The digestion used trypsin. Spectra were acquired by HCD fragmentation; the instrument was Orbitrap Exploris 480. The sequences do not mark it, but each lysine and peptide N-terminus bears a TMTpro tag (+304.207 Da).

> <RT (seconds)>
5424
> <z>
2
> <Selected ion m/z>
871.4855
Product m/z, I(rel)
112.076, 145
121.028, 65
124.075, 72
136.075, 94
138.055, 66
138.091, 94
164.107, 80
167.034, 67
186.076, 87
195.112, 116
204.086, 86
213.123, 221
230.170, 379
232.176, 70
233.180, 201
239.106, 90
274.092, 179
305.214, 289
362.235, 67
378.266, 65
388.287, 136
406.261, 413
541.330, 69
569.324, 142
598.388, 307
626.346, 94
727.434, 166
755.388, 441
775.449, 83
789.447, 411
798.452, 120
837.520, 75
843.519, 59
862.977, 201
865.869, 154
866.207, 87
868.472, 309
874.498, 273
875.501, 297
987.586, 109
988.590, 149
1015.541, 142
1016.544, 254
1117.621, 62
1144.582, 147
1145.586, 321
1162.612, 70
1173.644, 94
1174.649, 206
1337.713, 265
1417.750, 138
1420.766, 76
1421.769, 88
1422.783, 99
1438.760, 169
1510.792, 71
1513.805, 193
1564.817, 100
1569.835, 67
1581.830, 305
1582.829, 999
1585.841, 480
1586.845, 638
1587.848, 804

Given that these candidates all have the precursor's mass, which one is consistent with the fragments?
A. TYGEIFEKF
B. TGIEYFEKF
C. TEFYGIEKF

TYGEIFEKF, listed as A. b and y ions that find a matching peak: 12 for A, 7 for B and 5 for C.

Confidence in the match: 99%
Fragment ions:
mz,ion
755.388,b4
406.261,b1
868.472,b5
598.388,y2
875.501,y4 M+1
305.214,whole tag
874.498,y4
862.977,precursor-NH3^2
727.434,y3
1144.582,b7
569.324,b2
1015.541,b6
987.586,y5
136.075,immonium Y
1173.644,y7
626.346,b3
541.330,a2
378.266,a1